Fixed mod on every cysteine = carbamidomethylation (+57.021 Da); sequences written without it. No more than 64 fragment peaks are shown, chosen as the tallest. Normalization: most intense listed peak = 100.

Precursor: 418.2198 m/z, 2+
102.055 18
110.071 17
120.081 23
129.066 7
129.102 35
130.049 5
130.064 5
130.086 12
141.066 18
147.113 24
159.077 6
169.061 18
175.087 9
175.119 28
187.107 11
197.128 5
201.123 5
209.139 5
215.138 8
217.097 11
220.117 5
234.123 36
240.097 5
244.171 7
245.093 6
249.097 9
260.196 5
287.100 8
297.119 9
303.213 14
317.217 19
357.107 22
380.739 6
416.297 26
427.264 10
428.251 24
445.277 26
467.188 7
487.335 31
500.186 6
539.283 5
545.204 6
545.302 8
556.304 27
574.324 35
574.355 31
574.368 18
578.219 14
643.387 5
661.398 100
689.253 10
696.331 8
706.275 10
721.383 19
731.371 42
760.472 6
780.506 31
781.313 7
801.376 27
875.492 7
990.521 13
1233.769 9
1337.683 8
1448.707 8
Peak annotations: a(2) 234.123 | y(5) 574.324 | y(1)-H2O 129.102 | y(5)-H2O 556.304 | y(4) 445.277 | y(1) 147.113 | y(4)-NH3 428.251 | Imm-F 120.081 | y(6) 721.383 | y(3) 317.217 | Imm-E 102.055 | y(1)-NH3 130.086 | y(4)-H2O 427.264 | b(2)-NH3 245.093 | y(2) 260.196
Assignment: NFEQGLK (secure)
Chemical formula: C37H58N10O12; Mass error: +1.8 ppm; Backbone bonds with an ion: 6 of 6
Apparently also in the isolation window: EGEQHVDDVSSALKR, 4+, precursor 418.21. Ions: y(1) 175.119 | y(2) 303.213 | y(3) 416.297 | y(4) 487.335 | y(5) 574.368 | y(6) 661.398 | y(8) 875.492 | y(9) 990.521

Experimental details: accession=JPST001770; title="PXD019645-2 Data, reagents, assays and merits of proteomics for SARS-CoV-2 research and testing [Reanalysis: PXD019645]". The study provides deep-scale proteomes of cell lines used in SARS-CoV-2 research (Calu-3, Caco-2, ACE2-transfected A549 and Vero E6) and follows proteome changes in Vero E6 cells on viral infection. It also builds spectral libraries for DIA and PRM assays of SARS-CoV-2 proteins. Enzyme: trypsin. For these measurements the instrument was Orbitrap Fusion Lumos.